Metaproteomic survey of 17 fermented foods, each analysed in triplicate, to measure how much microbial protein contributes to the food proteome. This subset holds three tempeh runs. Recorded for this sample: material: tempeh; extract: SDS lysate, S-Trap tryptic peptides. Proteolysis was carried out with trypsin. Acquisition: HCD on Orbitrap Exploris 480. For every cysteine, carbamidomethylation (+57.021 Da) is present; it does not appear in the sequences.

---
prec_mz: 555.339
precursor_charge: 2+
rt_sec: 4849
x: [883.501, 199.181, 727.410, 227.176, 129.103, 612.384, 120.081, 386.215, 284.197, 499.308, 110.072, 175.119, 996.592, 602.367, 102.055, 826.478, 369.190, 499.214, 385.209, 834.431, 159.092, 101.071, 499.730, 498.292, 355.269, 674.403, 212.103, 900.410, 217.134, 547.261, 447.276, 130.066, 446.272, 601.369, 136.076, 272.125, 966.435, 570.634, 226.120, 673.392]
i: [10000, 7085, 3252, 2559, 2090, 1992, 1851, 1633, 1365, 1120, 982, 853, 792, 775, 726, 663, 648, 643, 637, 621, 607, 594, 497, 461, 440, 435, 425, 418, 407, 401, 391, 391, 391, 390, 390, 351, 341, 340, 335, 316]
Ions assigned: 175.12: y1 | 199.18: a2 | 212.10: int(PN) | 227.18: b2 | 272.13: int(GVD) | 284.20: b3 | 369.19: y3-NH3 | 385.21: int(IGVD) | 386.22: y3 | 498.29: b5 | 612.38: y5 | 727.41: y6 | 826.48: y7 | 883.50: y8 | 996.59: y9
Suggested sequence: IIGVDLLPNR (0.99)
Theoretical neutral mass: 1108.6604 Da; Intensity explained: 67%; Cleavages seen: 7 of 9; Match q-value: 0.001; Measured neutral mass: 1108.663 Da